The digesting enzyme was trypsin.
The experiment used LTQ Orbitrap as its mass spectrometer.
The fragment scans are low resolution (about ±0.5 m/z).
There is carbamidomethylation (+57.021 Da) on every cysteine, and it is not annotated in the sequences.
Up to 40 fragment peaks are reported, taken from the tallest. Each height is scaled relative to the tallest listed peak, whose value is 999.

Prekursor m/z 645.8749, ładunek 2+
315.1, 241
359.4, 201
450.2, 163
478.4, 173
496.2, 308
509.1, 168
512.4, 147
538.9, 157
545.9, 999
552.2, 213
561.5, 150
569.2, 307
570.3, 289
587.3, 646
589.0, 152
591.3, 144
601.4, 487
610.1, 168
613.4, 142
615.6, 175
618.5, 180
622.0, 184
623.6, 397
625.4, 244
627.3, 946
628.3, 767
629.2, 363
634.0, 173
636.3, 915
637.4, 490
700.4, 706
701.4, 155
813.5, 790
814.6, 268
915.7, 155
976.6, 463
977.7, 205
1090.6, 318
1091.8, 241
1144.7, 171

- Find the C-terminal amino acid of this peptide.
  K, that is, lysine.

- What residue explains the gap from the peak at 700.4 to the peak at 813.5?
  The gap amounts to 113.1; the matching residue is leucine or isoleucine (L/I) at residue mass 113.1.

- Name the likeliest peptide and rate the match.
  SLNYLNNILVK
ID confidence: 0.99
Other contenders: none

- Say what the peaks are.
  545.9 [y9²⁺], 813.5 [y7], 700.4 [y6], 976.6 [y8], 1090.6 [y9], 814.6 [y7 iso1], 315.1 [b3], 1091.8 [y9 iso1], 977.7 [y8 iso1], 359.4 [y3], 1144.7 [b10], 450.2 [a4], 701.4 [y6 iso1], 591.3 [b5]

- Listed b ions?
  b3, b5 and b10.

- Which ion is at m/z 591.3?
  m/z 591.3 corresponds to b5, i.e. the first 5 residues (SLNYL), charge 1+.